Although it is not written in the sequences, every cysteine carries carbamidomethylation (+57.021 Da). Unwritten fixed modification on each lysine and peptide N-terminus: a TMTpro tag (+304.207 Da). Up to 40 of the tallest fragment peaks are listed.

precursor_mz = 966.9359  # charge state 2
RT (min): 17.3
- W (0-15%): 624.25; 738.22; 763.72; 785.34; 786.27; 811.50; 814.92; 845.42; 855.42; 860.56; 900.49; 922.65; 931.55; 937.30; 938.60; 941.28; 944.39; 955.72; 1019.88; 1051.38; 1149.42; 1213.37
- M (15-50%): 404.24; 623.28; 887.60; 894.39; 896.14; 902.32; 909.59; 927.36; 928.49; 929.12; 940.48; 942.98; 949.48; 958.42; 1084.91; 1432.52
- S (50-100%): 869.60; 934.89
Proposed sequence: VHEDS[Phospho]ENDLYATR
Chance of being right: 0.90
Alternatives: none
Mods: phosphorylation on S5
Elemental formula: C72[13C]7H123N20[15N]2O32P
Backbone bonds with an ion: 4 of 12
Taxon: Mus musculus
Precursor neutral mass: 1931.857 Da
Ions assigned: 623.28 (y5), 738.22 (y6), 404.24 (b1), 785.34 (b4)

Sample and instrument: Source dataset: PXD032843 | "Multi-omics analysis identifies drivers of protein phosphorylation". The sample under study is from Mus musculus. The study asks which genetic factors drive protein phosphorylation across genetically diverse mice. Heart, kidney and liver from one male and one female mouse of each of 58 Collaborative Cross strains were profiled for proteins, phosphopeptides and transcripts. Phosphorylation QTL were mapped and mediation analysis identified kinases and other regulators. Each run is a TMT multiplex of many mice. Recorded for this sample: strain: Collaborative Cross strains (mixed in multiplex); material: kidney; treatment: fasted 6 hours; extract: Fe-NTA phosphopeptide enrichment; multiplexed samples: male and female mice of 58 Collaborative Cross strains plus pooled reference. Proteins were digested with trypsin. The data were collected using CID fragmentation. Fragment masses are of low resolution, good to about 0.5 m/z.